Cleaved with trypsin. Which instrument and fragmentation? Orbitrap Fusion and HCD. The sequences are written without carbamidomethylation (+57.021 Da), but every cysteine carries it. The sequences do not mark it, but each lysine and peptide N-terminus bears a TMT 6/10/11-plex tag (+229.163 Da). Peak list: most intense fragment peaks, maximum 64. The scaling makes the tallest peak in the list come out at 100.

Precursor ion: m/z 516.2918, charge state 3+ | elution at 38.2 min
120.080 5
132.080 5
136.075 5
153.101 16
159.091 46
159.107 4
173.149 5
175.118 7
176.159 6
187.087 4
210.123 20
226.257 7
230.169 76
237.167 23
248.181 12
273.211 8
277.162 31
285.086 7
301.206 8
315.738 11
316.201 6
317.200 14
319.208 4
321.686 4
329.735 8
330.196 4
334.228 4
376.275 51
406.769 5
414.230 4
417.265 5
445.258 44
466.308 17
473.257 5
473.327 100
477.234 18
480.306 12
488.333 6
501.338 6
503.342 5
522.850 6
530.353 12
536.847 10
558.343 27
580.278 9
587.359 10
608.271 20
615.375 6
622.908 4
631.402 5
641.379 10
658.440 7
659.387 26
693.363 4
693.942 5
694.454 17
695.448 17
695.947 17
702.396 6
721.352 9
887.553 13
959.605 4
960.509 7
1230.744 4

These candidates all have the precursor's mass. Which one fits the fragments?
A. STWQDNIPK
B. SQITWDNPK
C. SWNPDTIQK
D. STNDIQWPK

SQITWDNPK, listed as B.

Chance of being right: 99%
Peak annotations: 159.091: W immonium, 230.169: whole tag, 237.167: y2++, 317.200: b1, 376.275: y1, 417.265: a2, 445.258: b2, 473.327: y2, 530.353: a3, 558.343: b3, 641.379: b4-H2O, 659.387: b4, 702.396: y4